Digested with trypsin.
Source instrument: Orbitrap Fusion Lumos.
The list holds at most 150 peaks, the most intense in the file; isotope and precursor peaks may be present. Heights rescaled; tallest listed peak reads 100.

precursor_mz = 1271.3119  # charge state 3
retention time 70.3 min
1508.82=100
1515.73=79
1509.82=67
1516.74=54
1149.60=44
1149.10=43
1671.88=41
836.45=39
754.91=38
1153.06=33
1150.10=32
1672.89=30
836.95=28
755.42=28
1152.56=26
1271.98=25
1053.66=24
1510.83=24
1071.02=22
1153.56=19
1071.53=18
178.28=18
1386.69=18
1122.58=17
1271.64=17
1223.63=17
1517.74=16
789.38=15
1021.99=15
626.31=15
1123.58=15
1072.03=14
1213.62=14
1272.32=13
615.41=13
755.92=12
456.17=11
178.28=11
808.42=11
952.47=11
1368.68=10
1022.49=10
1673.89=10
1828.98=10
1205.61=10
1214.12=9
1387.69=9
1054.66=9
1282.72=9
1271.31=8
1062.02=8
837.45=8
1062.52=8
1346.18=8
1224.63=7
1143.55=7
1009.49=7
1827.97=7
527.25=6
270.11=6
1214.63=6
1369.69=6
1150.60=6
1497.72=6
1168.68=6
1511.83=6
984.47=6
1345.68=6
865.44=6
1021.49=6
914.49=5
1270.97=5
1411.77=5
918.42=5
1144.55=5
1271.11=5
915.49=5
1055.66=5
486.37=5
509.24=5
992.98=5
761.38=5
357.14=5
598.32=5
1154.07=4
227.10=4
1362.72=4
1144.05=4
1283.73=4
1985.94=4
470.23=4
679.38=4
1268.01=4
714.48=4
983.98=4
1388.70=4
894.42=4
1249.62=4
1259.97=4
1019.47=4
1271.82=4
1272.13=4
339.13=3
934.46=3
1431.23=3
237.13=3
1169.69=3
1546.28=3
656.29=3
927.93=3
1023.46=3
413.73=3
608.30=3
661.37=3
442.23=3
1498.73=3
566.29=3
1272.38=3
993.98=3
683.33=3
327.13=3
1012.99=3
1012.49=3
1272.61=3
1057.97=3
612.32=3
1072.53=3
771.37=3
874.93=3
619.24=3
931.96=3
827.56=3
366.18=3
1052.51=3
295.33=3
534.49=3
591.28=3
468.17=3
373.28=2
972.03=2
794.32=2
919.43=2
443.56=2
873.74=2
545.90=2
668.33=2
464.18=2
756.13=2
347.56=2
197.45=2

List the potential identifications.
HVELSLEGSGLTYEPGDSLGVYPENDPELVELLLK - 0.99

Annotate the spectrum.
{"373.28": "y(3)", "486.37": "y(4)", "615.41": "y(5)", "714.48": "y(6)", "827.56": "y(7)", "1053.66": "y(9)", "1168.68": "y(10)", "1282.72": "y(11)", "1411.77": "y(12)", "1508.82": "y(13)", "754.91": "y(13)^2", "1671.88": "y(14)", "836.45": "y(14)^2", "1827.97": "y(16)", "914.49": "y(16)^2", "1149.10": "y(21)^2", "1213.62": "y(22)^2", "1345.68": "y(24)^2", "237.13": "b(2)", "366.18": "b(3)", "566.29": "b(5)", "679.38": "b(6)", "808.42": "b(7)", "865.44": "b(8)", "952.47": "b(9)", "1009.49": "b(10)", "1122.58": "b(11)", "1223.63": "b(12)", "612.32": "b(12)^2", "1386.69": "b(13)", "1515.73": "b(14)", "992.98": "b(19)^2", "1021.49": "b(20)^2", "1071.02": "b(21)^2", "1152.56": "b(22)^2", "661.37": "b(6)-H2O", "934.46": "b(9)-H2O", "1205.61": "b(12)-H2O", "1368.68": "b(13)-H2O", "1497.72": "b(14)-H2O", "983.98": "b(19)-H2O^2", "1012.49": "b(20)-H2O^2", "1062.02": "b(21)-H2O^2", "1143.55": "b(22)-H2O^2", "837.45": "a(8)", "1271.31": "prec^3", "227.10": "internal EP", "270.11": "internal PGD", "327.13": "internal NDP", "357.14": "internal PGDS", "456.17": "internal PEND", "470.23": "internal PGDSL", "527.25": "internal PGDSLG", "755.42": "y(13)^2 isotope", "755.92": "y(13)^2 2nd isotope", "836.95": "y(14)^2 isotope", "984.47": "b(19)-H2O^2 isotope", "1012.99": "b(20)-H2O^2 isotope", "1054.66": "y(9) isotope", "1055.66": "y(9) 2nd isotope", "1062.52": "b(21)-H2O^2 isotope", "1071.53": "b(21)^2 isotope", "1072.03": "b(21)^2 2nd isotope", "1072.53": "b(21)^2 3rd isotope", "1123.58": "b(11) isotope", "1144.05": "b(22)-H2O^2 isotope", "1144.55": "b(22)-H2O^2 2nd isotope", "1149.60": "y(21)^2 isotope", "1150.10": "y(21)^2 2nd isotope", "1150.60": "y(21)^2 3rd isotope", "1153.06": "b(22)^2 isotope", "1153.56": "b(22)^2 2nd isotope", "1154.07": "b(22)^2 3rd isotope", "1169.69": "y(10) isotope", "1214.12": "y(22)^2 isotope", "1214.63": "y(22)^2 2nd isotope", "1224.63": "b(12) isotope", "1271.64": "prec^3 isotope", "1271.98": "prec^3 2nd isotope", "1272.32": "prec^3 3rd isotope", "1283.73": "y(11) isotope", "1346.18": "y(24)^2 isotope", "1369.69": "b(13)-H2O isotope", "1387.69": "b(13) isotope", "1388.70": "b(13) 2nd isotope", "1498.73": "b(14)-H2O isotope", "1509.82": "y(13) isotope", "1510.83": "y(13) 2nd isotope", "1511.83": "y(13) 3rd isotope", "1516.74": "b(14) isotope", "1517.74": "b(14) 2nd isotope", "1672.89": "y(14) isotope", "1673.89": "y(14) 2nd isotope", "1828.98": "y(16) isotope"}

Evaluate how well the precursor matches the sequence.
We calculate m/z 1271.3103, so the error is +1.2 ppm.